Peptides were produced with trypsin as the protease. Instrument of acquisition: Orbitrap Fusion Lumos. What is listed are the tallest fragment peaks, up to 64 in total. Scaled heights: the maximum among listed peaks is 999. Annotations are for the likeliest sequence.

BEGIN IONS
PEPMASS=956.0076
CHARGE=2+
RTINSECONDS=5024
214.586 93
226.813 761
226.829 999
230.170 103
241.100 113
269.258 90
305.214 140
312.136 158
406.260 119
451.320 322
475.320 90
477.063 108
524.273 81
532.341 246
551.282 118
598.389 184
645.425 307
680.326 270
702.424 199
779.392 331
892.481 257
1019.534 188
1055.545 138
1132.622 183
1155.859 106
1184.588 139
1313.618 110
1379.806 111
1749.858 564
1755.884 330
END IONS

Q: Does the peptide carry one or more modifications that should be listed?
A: Yes, modified as follows: a TMTpro tag on the N-terminus and a TMTpro tag on K10.

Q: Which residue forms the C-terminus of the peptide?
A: Lysine, K.

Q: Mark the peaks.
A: 451.320: y1, 598.389: y2, 1019.534: y5, 1132.622: y6, 551.282: b2, 680.326: b3, 779.392: b4, 892.481: b5, 1055.545: b6, 1184.588: b7, 1313.618: b8, 305.214: tag ion

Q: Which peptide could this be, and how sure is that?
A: [TMTpro]-MDEVIYEEFK[TMTpro] - near certain, 99%

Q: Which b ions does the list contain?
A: b2, b3, b4, b5, b6, b7 and b8.